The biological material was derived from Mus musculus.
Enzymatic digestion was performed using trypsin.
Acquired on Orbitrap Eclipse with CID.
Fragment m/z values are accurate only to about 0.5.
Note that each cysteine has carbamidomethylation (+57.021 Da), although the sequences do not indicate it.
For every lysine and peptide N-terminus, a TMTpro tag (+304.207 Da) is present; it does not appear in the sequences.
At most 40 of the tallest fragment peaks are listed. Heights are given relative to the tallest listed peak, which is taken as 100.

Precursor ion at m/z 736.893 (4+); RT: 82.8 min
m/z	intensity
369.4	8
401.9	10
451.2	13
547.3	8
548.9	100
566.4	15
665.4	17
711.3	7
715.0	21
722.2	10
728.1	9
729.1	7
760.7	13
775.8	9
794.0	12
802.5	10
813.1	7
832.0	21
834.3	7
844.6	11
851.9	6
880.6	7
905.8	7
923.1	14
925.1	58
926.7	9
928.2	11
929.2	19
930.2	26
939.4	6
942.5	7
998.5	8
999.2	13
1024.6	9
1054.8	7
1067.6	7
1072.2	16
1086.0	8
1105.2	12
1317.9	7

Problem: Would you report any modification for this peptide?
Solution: No modifications to list.

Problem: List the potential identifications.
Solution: KPFDPENTEEAEFHVDK [very high, 99%]

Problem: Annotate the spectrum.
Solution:
548.9	b4 2+
925.1	y13 2+
665.4	y3
1072.2	b13 2+
566.4	y2
760.7	b8-H2O 2+ or b14 3+
451.2	y1
794.0	b15 3+
802.5	y4
401.9	y4 2+
369.4	b1 2+
998.5	b12 2+